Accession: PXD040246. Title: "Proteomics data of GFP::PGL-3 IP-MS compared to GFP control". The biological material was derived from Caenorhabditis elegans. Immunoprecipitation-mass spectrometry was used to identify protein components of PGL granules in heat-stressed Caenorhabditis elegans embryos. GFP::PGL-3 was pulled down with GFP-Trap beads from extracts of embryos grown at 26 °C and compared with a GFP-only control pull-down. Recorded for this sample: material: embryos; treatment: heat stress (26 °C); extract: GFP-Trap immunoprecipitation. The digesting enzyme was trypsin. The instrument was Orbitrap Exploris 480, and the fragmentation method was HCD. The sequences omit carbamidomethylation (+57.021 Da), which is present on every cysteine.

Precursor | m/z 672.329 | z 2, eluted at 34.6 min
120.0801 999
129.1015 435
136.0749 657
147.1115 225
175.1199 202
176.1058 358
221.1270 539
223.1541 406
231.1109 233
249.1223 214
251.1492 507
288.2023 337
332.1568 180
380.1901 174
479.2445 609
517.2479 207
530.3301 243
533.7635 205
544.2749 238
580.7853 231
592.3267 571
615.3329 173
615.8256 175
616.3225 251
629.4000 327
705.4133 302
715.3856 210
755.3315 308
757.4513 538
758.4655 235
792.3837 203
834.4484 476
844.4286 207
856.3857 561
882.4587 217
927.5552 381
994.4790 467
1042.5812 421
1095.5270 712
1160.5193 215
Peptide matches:
1. FTTCEILGSSTK [high]
Modified residues: only the fixed ones
Elemental formula: C57H94N14O21S
Monoisotopic mass: 1342.6439 Da
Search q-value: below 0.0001
Protein: Probable DNA polymerase epsilon subunit 2 (pole-2, Q19196)
Residues: 152-163
Protein's organism: Caenorhabditis elegans
Fragment matches: 120.0801 immonium F; 129.1015 y1-H2O+; 147.1115 y1+; 221.1270 a2+; 231.1109 b2-H2O+; 249.1223 b2+; 332.1568 b3-H2O+; 479.2445 y5+; 592.3267 y6+; 705.4133 y7+; 834.4484 y8+; 994.4790 y9+; 1095.5270 y10+